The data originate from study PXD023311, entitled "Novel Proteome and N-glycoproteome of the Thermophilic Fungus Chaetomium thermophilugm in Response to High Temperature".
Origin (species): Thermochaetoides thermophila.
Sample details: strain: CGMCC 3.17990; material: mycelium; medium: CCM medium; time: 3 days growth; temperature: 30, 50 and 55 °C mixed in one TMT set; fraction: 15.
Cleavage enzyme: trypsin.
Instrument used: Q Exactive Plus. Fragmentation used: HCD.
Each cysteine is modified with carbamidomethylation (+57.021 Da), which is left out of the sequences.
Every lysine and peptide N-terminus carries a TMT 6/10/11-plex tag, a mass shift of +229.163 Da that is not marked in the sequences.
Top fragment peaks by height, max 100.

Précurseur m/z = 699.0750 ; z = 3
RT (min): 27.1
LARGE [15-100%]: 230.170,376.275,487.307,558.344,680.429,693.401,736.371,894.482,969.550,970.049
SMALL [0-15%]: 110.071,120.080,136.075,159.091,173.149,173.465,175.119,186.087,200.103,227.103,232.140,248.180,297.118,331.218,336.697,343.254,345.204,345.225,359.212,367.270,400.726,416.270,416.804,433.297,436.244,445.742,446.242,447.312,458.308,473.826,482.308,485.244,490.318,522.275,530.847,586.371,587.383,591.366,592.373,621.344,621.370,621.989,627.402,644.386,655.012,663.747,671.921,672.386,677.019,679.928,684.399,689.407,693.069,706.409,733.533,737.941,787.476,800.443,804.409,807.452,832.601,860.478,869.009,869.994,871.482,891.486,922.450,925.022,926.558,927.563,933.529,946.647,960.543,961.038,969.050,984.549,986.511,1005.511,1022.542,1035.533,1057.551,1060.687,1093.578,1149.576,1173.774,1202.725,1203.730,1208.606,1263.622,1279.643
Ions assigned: 376.28 = y1 | 733.53 = y2 | 367.27 = y2 2+ | 832.60 = y3 | 416.80 = y3 2+ | 946.65 = y4 | 473.83 = y4 2+ | 1060.69 = y5 | 530.85 = y5 2+ | 1173.77 = y6 | 587.38 = y6 2+ | 680.43 = y7 2+ | 737.94 = y8 2+ | 787.48 = y9 2+ | 869.01 = y10 2+ | 359.21 = b1 | 522.28 = b2 | 621.34 = b3 | 736.37 = b4 | 922.45 = b5 | 1035.53 = b6 | 1149.58 = b7 | 1263.62 = b8 | 860.48 = b10 2+ | 671.92 = y7-NH3 2+ | 331.22 = a1 | 693.07 = precursor-H2O 3+ | 693.40 = precursor-NH3 3+ | 136.08 = Imm-Y | 159.09 = Imm-W | 230.17 = intact tag
Proposed peptide: EYVDWLNNVKK
Estimated confidence: 0.99
Modifications: only the fixed ones; Elemental formula: C89[13C]12H158N19[15N]3O25; Theoretical neutral mass: 2094.2082 Da; Mass error: -2.4 ppm; Share of listed intensity explained: 42%; Bonds covered: 10 of 10; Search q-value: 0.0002; Protein: Uncharacterized protein (CTHT_0017340, G0S2I4); Order taken from the database: none